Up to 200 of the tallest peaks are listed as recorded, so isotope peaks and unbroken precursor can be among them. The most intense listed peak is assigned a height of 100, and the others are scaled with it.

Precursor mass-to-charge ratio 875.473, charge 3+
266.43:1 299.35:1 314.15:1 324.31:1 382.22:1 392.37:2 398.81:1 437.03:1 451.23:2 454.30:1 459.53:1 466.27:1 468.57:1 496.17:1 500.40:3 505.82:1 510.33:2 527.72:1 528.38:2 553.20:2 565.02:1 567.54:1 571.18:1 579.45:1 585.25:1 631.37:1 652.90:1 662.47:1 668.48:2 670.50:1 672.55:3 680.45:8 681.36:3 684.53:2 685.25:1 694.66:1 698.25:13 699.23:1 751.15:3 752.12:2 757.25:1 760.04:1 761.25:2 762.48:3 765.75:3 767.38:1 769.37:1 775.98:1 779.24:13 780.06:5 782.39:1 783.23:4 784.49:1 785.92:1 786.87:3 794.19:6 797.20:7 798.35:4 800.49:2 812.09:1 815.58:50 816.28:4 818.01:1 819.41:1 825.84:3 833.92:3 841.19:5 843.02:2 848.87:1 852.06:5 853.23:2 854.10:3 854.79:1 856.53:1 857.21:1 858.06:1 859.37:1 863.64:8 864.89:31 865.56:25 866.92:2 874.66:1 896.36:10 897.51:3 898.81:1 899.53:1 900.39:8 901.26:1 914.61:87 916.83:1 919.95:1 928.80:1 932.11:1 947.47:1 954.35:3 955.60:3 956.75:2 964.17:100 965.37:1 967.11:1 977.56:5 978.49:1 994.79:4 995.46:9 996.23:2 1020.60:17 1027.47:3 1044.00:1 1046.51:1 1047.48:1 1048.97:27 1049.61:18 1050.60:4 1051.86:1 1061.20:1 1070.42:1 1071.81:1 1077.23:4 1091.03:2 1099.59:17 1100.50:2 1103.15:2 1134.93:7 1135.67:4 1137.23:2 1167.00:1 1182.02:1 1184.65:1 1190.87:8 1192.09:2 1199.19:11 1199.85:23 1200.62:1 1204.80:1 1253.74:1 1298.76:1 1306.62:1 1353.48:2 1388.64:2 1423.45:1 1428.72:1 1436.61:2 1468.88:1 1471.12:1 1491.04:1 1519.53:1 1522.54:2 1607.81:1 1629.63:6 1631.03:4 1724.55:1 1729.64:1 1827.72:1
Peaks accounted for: y18++ (964.17), y17++ (914.61), y15++ (815.58), y16++ (864.89), y20++ (1048.97), y23++ (1199.85), y19++ (1020.60), y21++ (1099.59), b7+ (698.25), b8-H2O+ (779.24), b9+ (896.36), b10+ (995.46), y23-NH3++ or y23-H2O++ (1190.87), y7+ (900.39), y22++ (1134.93), b8+ (797.20), y15+ (1629.63), b10-H2O+ (977.56), b8-H2O+ isotope (780.06), b8+ isotope (798.35), b9+ isotope (897.51), y7+ isotope (901.26), b7+ isotope (699.23), b10-H2O+ isotope (978.49)
Top hit: LLEATGIVVVPGSGFGQVPGTWHFR, 0.99
Modifications: none
Elemental formula: C123H186N32O32
Theoretical neutral mass: 2623.3911 Da
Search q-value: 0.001

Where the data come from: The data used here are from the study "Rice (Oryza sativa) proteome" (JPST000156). Organism(s): Oryza sativa. The sample: material: undifferentiated cultured cells; extract: tryptic digest; fraction: IEF fraction 4. Enzyme: trypsin. These spectra were measured on LTQ Orbitrap. Low-resolution MS/MS; allow 0.5 m/z on fragment masses.